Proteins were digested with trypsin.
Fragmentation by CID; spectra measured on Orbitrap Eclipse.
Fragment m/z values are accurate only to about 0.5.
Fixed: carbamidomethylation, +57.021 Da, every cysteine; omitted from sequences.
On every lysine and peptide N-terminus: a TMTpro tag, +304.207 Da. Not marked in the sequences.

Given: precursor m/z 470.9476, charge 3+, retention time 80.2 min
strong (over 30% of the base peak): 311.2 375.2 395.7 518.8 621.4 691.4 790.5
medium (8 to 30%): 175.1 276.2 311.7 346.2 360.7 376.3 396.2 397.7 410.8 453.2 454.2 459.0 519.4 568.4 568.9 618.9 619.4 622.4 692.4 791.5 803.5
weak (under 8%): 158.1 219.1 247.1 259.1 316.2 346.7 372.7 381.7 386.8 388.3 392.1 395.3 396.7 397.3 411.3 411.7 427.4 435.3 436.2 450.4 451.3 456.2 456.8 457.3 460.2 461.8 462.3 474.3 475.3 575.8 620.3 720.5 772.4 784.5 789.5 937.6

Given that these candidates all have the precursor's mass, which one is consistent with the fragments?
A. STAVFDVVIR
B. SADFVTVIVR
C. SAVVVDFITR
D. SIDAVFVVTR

D.

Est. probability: 99%
Annotated peaks:
- 158.1: y1-NH3
- 175.1: y1
- 259.1: y2-NH3
- 276.2: y2
- 311.2: y5 2+
- 346.2: b4 2+
- 360.7: y6 2+
- 375.2: y3
- 376.3: y3 M+1
- 395.7: b5 2+
- 457.3: y4-NH3
- 474.3: y4
- 518.8: b7 2+
- 568.4: b8 2+
- 618.9: b9 2+
- 621.4: y5
- 622.4: y5 M+1
- 691.4: b4
- 692.4: b4 M+1
- 720.5: y6
- 790.5: b5
- 937.6: b6